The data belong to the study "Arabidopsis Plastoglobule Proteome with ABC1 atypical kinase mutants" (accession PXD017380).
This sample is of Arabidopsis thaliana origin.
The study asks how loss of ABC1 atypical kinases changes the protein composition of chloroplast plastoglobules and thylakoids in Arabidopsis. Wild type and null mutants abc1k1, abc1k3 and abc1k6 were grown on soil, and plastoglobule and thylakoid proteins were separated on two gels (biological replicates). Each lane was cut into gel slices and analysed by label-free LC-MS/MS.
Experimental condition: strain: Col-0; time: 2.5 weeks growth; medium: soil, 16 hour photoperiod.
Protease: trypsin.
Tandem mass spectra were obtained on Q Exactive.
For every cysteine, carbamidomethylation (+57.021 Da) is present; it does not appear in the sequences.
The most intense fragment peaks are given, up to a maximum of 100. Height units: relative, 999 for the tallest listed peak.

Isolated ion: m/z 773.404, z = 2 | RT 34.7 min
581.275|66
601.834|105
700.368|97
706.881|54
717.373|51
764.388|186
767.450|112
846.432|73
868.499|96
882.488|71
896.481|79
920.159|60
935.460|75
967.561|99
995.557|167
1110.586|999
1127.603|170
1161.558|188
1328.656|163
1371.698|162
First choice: DLDTVRPVVDW[Dioxidation]AK (0.90)
Chemical formula: C68H108N18O23
Calculated monoisotopic mass: 1544.7835 Da
Explained intensity: 60%
Cleavages seen: 6 of 12
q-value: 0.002
Ions assigned:
- 601.834: y10(2+)
- 700.368: b6
- 896.481: b8
- 995.557: b9
- 1110.586: b10
- 1328.656: b11
- 706.881: y12-H2O(2+)
- 868.499: a8
- 967.561: a9